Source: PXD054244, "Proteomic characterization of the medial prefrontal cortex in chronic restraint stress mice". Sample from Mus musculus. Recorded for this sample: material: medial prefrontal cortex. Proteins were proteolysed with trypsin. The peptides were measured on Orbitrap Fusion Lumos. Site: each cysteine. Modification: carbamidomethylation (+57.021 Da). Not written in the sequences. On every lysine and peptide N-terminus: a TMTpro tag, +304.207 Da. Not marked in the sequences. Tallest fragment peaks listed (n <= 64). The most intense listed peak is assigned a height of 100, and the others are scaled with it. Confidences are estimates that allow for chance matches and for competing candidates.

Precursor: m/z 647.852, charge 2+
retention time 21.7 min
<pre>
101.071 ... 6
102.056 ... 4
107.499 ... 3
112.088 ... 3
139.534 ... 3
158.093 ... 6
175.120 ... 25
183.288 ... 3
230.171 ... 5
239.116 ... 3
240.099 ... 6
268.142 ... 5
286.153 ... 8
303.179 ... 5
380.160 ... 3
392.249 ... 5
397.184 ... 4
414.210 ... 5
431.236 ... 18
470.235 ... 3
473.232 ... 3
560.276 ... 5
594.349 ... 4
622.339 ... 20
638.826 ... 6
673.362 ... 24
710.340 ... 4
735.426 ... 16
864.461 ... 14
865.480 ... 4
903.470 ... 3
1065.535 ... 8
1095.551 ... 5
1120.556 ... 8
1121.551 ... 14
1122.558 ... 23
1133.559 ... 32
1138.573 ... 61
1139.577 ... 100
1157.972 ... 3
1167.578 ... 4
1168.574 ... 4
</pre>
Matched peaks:
  175.12 y1
  303.18 y2
  431.24 y3
  560.28 y4
  673.36 y5
  903.47 y7
  392.25 b1
  622.34 b3
  735.43 b4
  864.46 b5
  158.09 y1-NH3
  286.15 y2-NH3
  414.21 y3-NH3
  594.35 a3
  101.07 imm Q
  102.06 imm E
  112.09 imm R-NH3
Match: STELEQQR, probability 99%
Formula: C47[13C]7H92N14[15N]2O20 | Calculated mass: 1293.6849 Da | From protein: Rootletin (Crocc, Q8CJ40) | Organism: Mus musculus | Residues whose order the peaks leave open: T2-E3